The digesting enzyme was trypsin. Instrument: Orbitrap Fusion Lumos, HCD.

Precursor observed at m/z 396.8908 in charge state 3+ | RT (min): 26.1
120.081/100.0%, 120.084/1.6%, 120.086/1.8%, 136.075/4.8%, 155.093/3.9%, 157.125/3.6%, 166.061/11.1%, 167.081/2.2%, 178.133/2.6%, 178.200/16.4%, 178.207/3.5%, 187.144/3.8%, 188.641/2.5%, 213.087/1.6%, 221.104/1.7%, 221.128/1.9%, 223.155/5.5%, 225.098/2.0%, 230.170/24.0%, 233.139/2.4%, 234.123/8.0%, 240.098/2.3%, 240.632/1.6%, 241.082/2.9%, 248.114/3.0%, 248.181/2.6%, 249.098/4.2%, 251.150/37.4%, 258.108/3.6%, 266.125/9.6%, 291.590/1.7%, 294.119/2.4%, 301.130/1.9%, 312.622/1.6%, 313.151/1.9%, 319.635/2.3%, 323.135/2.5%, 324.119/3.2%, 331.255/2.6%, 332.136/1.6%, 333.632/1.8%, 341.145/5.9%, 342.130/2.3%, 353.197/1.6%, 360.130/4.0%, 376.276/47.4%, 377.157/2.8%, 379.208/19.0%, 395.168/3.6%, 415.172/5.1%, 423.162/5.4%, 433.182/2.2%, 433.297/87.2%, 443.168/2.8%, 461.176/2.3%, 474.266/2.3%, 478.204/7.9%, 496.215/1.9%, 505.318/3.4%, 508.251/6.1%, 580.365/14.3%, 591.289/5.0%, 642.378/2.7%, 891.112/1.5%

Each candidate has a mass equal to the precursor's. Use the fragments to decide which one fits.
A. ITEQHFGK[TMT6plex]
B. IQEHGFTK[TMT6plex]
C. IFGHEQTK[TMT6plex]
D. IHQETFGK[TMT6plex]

(D)

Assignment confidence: 99%
Fragment assignments: immonium F at 120.081, y1++ at 188.641, a2 at 223.155, cleaved tag at 230.170, b2-H2O at 233.139, int. QE-H2O at 240.098, b2 at 251.150, int. QE at 258.108, int. HQ at 266.125, y1 at 376.276, int. HQE-H2O at 377.157, b3 at 379.208, int. HQE at 395.168, y2 at 433.297, int. HQET at 496.215, b4 at 508.251, y3 at 580.365, b5-H2O at 591.289